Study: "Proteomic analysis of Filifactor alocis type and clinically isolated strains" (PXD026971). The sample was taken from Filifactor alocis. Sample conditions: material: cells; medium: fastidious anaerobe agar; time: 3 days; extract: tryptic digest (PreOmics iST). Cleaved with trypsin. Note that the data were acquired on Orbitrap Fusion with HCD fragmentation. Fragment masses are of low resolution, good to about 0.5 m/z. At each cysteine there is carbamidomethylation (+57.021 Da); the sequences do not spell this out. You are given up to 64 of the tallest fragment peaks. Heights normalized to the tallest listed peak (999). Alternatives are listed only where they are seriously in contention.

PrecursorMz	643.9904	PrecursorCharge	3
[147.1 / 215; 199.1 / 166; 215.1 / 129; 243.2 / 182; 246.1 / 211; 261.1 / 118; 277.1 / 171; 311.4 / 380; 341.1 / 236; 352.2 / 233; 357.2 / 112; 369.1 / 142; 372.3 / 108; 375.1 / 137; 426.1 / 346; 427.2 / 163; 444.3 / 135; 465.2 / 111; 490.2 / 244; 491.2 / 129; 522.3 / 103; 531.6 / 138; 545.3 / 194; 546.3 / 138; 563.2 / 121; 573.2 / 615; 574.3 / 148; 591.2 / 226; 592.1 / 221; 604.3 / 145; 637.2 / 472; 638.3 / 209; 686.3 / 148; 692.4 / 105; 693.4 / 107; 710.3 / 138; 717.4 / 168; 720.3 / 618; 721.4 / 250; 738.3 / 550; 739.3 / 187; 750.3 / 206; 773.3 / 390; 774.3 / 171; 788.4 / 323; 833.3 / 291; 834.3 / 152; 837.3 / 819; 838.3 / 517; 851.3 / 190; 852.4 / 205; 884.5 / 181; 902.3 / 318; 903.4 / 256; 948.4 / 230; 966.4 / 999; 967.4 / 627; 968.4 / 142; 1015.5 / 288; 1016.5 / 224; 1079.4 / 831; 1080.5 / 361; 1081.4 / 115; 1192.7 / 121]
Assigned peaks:
147.1	y1 +K
246.1	y2 +V
375.1	y3 +E
490.2	y4 +D
637.2	y5 +M(ox)
750.3	y6 +L
837.3	y7 +S
966.4	y8 +E
1079.4	y9 +I
1192.7	y10 +I
444.3	b5
591.2	b6 +F
738.3	b7 +F
851.3	b8 +I
948.4	y8-H2O
369.1	b4-H2O
573.2	b6-H2O
720.3	b7-H2O
833.3	b8-H2O
563.2	a6
710.3	a7
426.1	b8²⁺ or b5-H2O
574.3	b6-H2O M+1
638.3	y5 M+1
721.4	b7-H2O M+1
739.3	b7 M+1
834.3	b8-H2O M+1
838.3	y7 M+1
967.4	y8 M+1
1080.5	y9 M+1
Ranked matches:
1. ESGLGFFIIESLM(ox)DEVK, almost certain
Formula: C87H136N18O29S | Calculated mass: 1928.9441 Da | Precursor mass error: +2.7 ppm | Cleavages seen: 12 of 16 | Organism: Filifactor alocis | Residues whose order the peaks leave open: E1-G5